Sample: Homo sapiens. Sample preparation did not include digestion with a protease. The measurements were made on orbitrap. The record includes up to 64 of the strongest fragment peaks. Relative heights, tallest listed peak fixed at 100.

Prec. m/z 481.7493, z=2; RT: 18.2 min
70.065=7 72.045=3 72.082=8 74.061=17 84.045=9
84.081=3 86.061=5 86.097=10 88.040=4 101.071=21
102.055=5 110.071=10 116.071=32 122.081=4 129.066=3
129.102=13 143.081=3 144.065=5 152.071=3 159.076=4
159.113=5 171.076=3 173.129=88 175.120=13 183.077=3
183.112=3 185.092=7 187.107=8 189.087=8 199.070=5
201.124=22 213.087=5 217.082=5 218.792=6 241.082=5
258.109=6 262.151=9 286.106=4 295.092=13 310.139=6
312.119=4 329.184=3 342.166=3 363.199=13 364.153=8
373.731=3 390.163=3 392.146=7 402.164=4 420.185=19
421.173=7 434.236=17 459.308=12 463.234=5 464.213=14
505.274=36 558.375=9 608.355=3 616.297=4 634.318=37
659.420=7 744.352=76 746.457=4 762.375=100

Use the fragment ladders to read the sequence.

Precursor (2+) at m/z 481.7493: neutral mass 961.484 Da.

The y series is read from the C-terminus and starts from water plus a proton (19.018):
y1 175.120: +156.102 = R
y2 262.151: +87.031 = S
y3 363.199: +101.048 = T
y4 434.236: +71.037 = A
y5 505.274: +71.038 = A
y6 634.318: +129.044 = E
y7 762.375: +128.057 = Q
Remaining mass between the last y ion and MH+: 200.12 = a mass that would fit L/I + S, or T + V

Start at 1.007 (a proton) and follow the b series from the N-terminus:
b2 201.124: +200.117 = a mass that would fit L/I + S, or T + V
b3 329.184: +128.060 = Q

What the steps support is (200.117 Da)QEAATSR; they leave the rest open.

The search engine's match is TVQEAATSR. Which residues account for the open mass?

200.117 Da is TV, whose residues add up to 200.116.
Whole peptide: calculated 961.483 Da, measured 961.484.

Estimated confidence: 99%
Marked peaks: 175.120 [y(1)]; 262.151 [y(2)]; 363.199 [y(3)]; 434.236 [y(4)]; 505.274 [y(5)]; 634.318 [y(6)]; 762.375 [y(7)]; 201.124 [b(2)]; 329.184 [b(3)]; 183.112 [b(2)-H2O]; 74.061 [a(1)]; 173.129 [a(2)]; 143.081 [internal-AA]; 171.076 [internal-TS-H2O]; 189.087 [internal-TS]; 258.109 [internal-QE]; 72.082 [imm(V)]; 84.045 [imm(E-H2O)]; 101.071 [imm(Q)]; 102.055 [imm(E)]